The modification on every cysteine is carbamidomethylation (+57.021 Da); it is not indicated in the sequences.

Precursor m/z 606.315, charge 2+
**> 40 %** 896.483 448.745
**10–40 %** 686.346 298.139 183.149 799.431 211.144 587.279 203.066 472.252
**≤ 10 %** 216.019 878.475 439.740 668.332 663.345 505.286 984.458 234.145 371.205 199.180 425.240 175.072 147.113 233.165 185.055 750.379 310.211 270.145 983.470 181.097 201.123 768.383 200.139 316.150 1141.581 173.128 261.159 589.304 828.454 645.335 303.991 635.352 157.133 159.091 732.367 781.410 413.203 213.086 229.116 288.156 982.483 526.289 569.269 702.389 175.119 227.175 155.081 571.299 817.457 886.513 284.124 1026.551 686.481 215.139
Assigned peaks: 147.113 is y(1), 234.145 is y(2), 371.205 is y(3), 472.252 is y(4), 587.279 is y(5), 686.346 is y(6), 799.431 is y(7), 896.483 is y(8), 448.745 is y(8)++, 505.286 is y(9)++, 203.066 is b(2), 316.150 is b(3), 413.203 is b(4), 526.289 is b(5), 569.269 is y(5)-H2O, 668.332 is y(6)-H2O, 878.475 is y(8)-H2O, 439.740 is y(8)-H2O++, 185.055 is b(2)-H2O, 298.139 is b(3)-H2O, 175.072 is a(2), 288.156 is a(3), 173.128 is int. SL-CO, 183.149 is int. LP-CO, 201.123 is int. SL, 211.144 is int. LP, 310.211 is int. PLV, 425.240 is int. PLVD, 663.345 is int. PLVDTH
Top hit: DSLPLVDTHSK, confident, 99%
Molecular formula: C52H86N14O19 | Monoisotopic mass: 1210.6194 Da | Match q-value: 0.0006 | Protein: Vimentin (VIM, P48616) | Protein's organism: Bos taurus | Measured neutral mass: 1210.615 Da | Order not fixed by the main ion series: D1-S2

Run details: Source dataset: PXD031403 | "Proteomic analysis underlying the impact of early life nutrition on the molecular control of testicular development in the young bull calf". This sample is of Bos taurus origin. Recorded for this sample: material: testes parenchyma. Enzymatic digestion was performed using trypsin. Mass spectrometer: Q Exactive. Fragmentation method: HCD.